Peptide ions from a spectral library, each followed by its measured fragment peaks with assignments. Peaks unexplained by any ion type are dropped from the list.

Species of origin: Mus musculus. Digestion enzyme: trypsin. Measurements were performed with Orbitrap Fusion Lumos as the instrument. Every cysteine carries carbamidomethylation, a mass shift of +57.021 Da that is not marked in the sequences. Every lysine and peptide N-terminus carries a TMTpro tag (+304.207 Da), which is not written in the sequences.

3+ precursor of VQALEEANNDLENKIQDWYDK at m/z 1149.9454
136.0752 7 Y immonium
159.0912 7 W immonium
200.1022 5 int QA
243.1339 6 int LE
305.2138 100 tag ion
313.1857 5 int QAL
376.2873 52 a1
404.2821 100 b1
451.3191 82 y1
504.3472 5 a2
532.3411 71 b2
566.3458 29 y2
575.3825 10 a3
603.3778 67 b3
688.4673 8 a4
716.4613 44 b4
729.4091 30 y3
789.4769 5 int LENK
845.5034 36 b5
915.4877 32 y4
946.5525 5 a6
974.5448 31 b6
1030.5129 15 y5
1045.5840 17 b7
1158.5740 7 y6
1159.6313 8 b8
1271.6572 11 y7
1388.6931 15 b10
Match confidence: high

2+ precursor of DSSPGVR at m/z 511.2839
112.0868 3 R-NH3 immonium
155.0813 10 int PG
157.1082 2 y1-H2O
158.0922 11 y1-NH3
175.1188 45 y1
242.1132 2 int SPG
254.1474 15 int PGV
257.1605 5 y2-NH3
274.1872 3 y2
305.2142 5 tag ion
314.1821 4 y3-NH3
331.2086 2 y3
411.2347 48 y4-NH3
420.2410 14 b1
428.2611 24 y4
479.2773 2 a2
498.2666 3 y5-NH3
507.2729 7 b2
515.2928 6 y5
566.3090 7 a3
576.2943 7 b3-H2O
584.3141 6 y6-H2O
594.3047 21 b3
602.3248 100 y6
720.3842 2 a5
748.3784 21 b5
Match confidence: high

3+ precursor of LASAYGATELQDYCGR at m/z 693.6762
136.0753 78 Y immonium
158.0919 9 y1-NH3
175.1184 31 y1
231.0968 8 int TE
232.1396 9 y2
305.2137 42 tag ion
375.1438 12 y3-NH3
390.3027 13 a1
392.1702 10 y3
418.2978 44 b1
489.3346 20 b2
548.3715 9 a3
555.2333 52 y4
558.3561 23 b3-H2O
576.3666 41 b3
619.4115 14 a4
629.3931 30 b4-H2O
647.4037 100 b4
670.2609 27 y5
781.2922 14 y6-NH3
798.3185 34 y6
810.4668 27 b5
867.4884 41 b6
911.4031 38 y7
938.5212 10 b7
1022.4284 7 y8-H2O
1040.4434 13 y8
1141.4918 19 y9
1269.5457 7 y11
Match confidence: high

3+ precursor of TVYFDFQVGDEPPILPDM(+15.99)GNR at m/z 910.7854
120.0805 60 F immonium
136.0754 14 Y immonium
158.0922 3 y1-NH3
175.1186 12 y1
183.1488 18 int PI-CO
195.1124 4 int PP
211.1436 13 int PI
213.0866 3 int PD
227.1020 9 int EP
235.1072 10 int FD-CO
263.1023 12 int FD
272.1237 4 int VGD
276.1337 10 int FQ
305.2139 16 tag ion
308.1964 15 int PPI
346.1832 5 y3
406.2615 24 b1
421.2805 10 int PPIL
426.1651 7 int YFD
429.2197 39 y4-CH4SO
477.3360 4 a2
487.3189 7 b2-H2O
493.2176 11 y4
505.3296 49 b2
608.2469 3 y5
640.3978 6 a3
641.2987 42 y6-CH4SO
668.3928 63 b3
705.2969 30 y6
754.3820 21 y7-CH4SO
787.4645 6 a4
815.4597 21 b4
818.3809 16 y7
867.4659 6 y8-CH4SO
930.4863 100 b5
964.5184 29 y9-CH4SO
1028.5164 9 y9
1061.5708 69 y10-CH4SO
1077.5552 22 b6
1125.5691 25 y10
1177.6163 5 a7
1190.6119 5 y11-CH4SO
1205.6111 17 b7
1362.6620 11 y13-CH4SO
Match confidence: high

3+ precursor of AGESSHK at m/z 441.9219
110.0710 100 H immonium
294.6924 20 y2++
305.2138 54 tag ion
376.2509 11 b1
433.2718 13 b2
451.3191 98 y1
534.3196 6 a3
562.3143 25 b3
588.3778 48 y2
621.3510 5 a4
631.3353 7 b4-H2O
649.3461 16 b4
675.4097 4 y3
708.3831 10 a5
718.3676 10 b5-H2O
736.3782 15 b5
Match confidence: high

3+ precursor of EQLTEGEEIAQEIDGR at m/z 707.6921
175.1186 35 y1
232.1399 75 y2
305.2139 100 tag ion
329.1426 22 int AQE
347.1669 15 y3
434.2563 35 b1
460.2507 21 y4
562.3148 80 b2
589.2937 23 y5
675.3988 63 b3
700.3265 15 y6-NH3
717.3513 26 y6
758.4357 21 b4-H2O
776.4461 37 b4
788.3876 87 y7
901.4709 34 y8
905.4885 32 b5
1030.5143 15 y9
1091.5533 22 b7
1216.5798 21 y11
1220.5959 21 b8
Match confidence: high